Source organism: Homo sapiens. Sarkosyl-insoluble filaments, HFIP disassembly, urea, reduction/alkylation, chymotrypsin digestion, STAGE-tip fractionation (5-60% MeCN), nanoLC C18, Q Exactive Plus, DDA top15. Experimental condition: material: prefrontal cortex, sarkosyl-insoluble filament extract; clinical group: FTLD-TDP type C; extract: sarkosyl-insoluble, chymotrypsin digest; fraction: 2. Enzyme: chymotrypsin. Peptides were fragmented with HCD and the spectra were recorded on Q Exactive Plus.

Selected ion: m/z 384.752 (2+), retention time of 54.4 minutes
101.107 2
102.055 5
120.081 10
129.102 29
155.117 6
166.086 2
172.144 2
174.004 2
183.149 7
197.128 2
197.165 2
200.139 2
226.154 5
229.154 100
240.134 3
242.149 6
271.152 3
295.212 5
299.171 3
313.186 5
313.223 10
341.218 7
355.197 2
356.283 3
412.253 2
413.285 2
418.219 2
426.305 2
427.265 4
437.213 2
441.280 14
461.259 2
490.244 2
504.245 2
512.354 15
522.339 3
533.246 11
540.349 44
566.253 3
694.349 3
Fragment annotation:
229.15,y2+
200.14,b2+
313.22,b3+
441.28,b5+
540.35,b6+
295.21,b3-H2O+
522.34,b6-H2O+
101.11,a1+
172.14,a2+
413.29,a5+
512.35,a6+
197.13,int VP
242.15,int AIG
313.19,int AIGA
341.22,int IGAV
Sequence: KAIGAVPL
Estimated confidence: 98%
Mods: none; Elemental formula: C36H65N9O9; Calculated mass: 767.4905 Da; Share of listed intensity explained: 65%; Bond coverage: 4 of 7; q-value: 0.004; From protein: Cathepsin D (CTSD, P07339); Measured neutral mass: 767.489 Da; Cleavage: one end was not made by the enzyme